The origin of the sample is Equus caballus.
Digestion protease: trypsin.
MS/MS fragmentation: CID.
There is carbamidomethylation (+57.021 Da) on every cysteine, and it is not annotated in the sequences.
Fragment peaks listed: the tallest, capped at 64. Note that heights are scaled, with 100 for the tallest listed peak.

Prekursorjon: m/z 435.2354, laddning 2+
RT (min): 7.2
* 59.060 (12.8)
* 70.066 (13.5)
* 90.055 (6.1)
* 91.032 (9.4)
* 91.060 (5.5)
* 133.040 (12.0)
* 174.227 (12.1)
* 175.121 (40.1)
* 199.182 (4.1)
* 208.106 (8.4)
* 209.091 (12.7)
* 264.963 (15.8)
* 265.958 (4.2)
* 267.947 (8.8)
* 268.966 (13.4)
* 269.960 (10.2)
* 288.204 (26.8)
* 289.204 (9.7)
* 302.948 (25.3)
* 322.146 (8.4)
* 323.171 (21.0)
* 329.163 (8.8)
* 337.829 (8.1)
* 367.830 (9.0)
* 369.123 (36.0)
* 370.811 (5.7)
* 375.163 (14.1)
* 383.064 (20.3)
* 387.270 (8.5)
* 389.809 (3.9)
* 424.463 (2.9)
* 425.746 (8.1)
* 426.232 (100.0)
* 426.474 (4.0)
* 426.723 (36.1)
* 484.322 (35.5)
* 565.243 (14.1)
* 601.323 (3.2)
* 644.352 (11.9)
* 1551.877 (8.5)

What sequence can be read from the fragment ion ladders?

At charge 2+, a precursor m/z of 435.2354 gives a neutral mass of 868.456 Da.

y ladder, read from the C-terminal end, beginning with water plus a proton (19.018):
y1 175.121: +156.103 = R
y2 288.204: +113.083 = L/I
y3 387.270: +99.066 = V
y4 484.322: +97.052 = P
y5 644.352: +160.030 = C(+57.02)
End of the y ladder to MH+: 225.11 = a gap, perhaps P + Q

These steps get as far as [225.11 Da]CPVLR, leaving the gaps open. Leu and Ile weigh the same, so both are written L.

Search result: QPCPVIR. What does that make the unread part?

Gap 225.11 -> QP (225.111)
Whole peptide: calculated 868.459 Da, measured 868.456.

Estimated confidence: confident
Fragment matches: imm(P) (70.066) | y1 (175.121) | b2-H2O (208.106) | b2-NH3 (209.091) | y2 (288.204) | b3-NH3 (369.123) | y3 (387.270) | precursor-H2O^2 (426.232) | precursor-NH3^2 (426.723) | y4 (484.322) | b5-NH3 (565.243) | y5 (644.352)